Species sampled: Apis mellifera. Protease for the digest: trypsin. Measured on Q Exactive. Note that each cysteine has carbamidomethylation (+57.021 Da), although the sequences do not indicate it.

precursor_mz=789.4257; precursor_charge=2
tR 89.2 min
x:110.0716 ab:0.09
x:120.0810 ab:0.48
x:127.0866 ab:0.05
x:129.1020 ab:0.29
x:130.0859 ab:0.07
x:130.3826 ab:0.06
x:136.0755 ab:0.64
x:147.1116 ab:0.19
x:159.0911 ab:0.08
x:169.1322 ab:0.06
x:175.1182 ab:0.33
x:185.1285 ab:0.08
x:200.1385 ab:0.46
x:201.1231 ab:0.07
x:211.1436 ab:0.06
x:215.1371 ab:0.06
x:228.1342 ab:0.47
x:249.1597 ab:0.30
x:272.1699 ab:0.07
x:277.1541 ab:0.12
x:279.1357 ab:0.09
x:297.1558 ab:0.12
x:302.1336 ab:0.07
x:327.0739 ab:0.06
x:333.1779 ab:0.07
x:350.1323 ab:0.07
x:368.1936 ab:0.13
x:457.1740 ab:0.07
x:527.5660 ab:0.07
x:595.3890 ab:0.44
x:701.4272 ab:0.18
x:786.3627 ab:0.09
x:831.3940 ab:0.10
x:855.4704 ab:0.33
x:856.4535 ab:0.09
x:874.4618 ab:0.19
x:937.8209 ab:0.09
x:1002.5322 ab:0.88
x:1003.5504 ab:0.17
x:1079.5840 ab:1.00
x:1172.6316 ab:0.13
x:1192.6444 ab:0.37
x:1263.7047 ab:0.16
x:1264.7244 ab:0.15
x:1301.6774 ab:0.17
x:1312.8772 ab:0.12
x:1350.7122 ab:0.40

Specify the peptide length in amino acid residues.
13 residues.

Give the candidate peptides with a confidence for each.
#1 LYEGIFMEPILPR, 0.99

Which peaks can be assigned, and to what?
120.0810 immonium F, 136.0755 immonium Y, 175.1182 y1, 249.1597 a2, 272.1699 y2, 277.1541 b2, 350.1323 internal YEG, 595.3890 y5, 855.4704 y7, 1002.5322 y8, 1172.6316 y10, 1301.6774 y11

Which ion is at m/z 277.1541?
The identity of the m/z 277.1541 peak is b2: the first 2 residues (LY), charge 1+.

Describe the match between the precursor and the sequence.
Expected m/z 789.4234; deviation +2.9 ppm.

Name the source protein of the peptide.
Thrombospondin type-1 domain-containing protein 4 isoform X1 (LOC408579, A0A7M7IKR2), residues 315 to 327.